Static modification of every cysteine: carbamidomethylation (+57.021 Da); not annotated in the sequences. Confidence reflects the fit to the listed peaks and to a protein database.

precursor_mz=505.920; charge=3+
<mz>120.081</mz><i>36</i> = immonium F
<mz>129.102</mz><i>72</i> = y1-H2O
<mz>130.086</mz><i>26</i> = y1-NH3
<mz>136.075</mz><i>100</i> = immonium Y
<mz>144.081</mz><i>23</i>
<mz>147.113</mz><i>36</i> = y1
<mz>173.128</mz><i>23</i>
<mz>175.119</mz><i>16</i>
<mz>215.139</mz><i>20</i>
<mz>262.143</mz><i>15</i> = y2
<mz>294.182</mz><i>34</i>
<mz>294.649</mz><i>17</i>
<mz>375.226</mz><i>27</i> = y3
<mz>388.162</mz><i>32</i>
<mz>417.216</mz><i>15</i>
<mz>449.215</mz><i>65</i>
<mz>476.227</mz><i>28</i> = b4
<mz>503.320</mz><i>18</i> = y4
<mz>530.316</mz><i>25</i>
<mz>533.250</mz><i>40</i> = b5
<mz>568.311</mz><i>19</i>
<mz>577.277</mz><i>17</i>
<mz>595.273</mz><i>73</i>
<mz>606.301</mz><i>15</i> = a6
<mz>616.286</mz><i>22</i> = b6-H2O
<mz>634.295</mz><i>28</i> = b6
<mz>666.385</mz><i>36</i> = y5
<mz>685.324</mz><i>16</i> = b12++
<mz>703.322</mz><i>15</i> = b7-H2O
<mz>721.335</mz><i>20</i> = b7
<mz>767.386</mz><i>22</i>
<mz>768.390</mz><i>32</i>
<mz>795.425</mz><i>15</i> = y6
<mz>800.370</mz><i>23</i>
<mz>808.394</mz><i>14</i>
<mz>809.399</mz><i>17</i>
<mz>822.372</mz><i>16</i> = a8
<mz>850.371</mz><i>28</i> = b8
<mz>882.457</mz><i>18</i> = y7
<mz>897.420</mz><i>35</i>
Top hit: GRFDGTSEYKLDK
Match probability: 0.99
Mods: none
Explained intensity: 55%
Cleavages seen: 9 of 12
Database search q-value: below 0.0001
Protein match: Uncharacterized protein (KIW84_045355, A0A9D4XNM3)
Location: 194-206

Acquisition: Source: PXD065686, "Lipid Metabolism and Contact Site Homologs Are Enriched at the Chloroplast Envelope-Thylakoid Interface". Species of origin: Lathyrus oleraceus. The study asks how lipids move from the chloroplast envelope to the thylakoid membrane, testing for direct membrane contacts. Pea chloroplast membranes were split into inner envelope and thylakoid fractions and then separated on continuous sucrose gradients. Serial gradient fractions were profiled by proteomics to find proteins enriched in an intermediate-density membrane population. Conditions of this sample: material: chloroplast membrane fraction; extract: sucrose gradient membrane fraction, in-gel tryptic digest. Proteins were cut into peptides with trypsin. Mass spectrometer used: Orbitrap Eclipse.